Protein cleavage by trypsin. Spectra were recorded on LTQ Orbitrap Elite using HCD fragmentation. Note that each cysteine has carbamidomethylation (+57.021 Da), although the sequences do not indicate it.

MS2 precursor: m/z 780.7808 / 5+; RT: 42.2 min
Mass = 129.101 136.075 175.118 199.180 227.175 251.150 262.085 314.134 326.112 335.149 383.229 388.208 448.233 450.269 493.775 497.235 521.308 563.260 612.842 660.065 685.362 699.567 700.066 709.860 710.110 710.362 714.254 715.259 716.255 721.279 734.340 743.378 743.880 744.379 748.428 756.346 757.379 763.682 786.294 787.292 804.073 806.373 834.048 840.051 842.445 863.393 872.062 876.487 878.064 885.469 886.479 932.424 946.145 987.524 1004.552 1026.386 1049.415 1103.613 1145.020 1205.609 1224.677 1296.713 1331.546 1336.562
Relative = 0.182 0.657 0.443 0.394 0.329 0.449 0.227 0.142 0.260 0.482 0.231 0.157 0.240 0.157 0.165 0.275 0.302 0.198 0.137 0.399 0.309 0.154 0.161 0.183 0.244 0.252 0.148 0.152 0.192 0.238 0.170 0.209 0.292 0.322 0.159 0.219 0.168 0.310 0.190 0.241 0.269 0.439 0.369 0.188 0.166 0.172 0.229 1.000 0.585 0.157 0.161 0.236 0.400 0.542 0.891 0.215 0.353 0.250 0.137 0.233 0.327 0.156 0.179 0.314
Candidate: LHHIM[Oxidation]LDIHHACVEHGGEGEQTNYVQGANIAGFVK via the M+2 peak, 80%; LHHIM[Oxidation]LDIHHACVEHGGEGEQTN[Deamidated]YVQGANIAGFVK via the M+1 peak, 5%
Assignments for the leading candidate:
m/z 876.49: y9
m/z 1004.55: y10
m/z 136.08: Imm-Y
m/z 878.06: b23 3+
m/z 987.52: y10-NH3
m/z 251.15: b2
m/z 806.37: b21 3+
m/z 763.68: b20 3+
m/z 521.31: y5
m/z 1103.61: y11
m/z 932.42: b24 3+
m/z 840.05: b22 3+
m/z 129.10: y1-H2O
m/z 748.43: y7
m/z 388.21: b3
m/z 450.27: y4
m/z 1145.02: b20 2+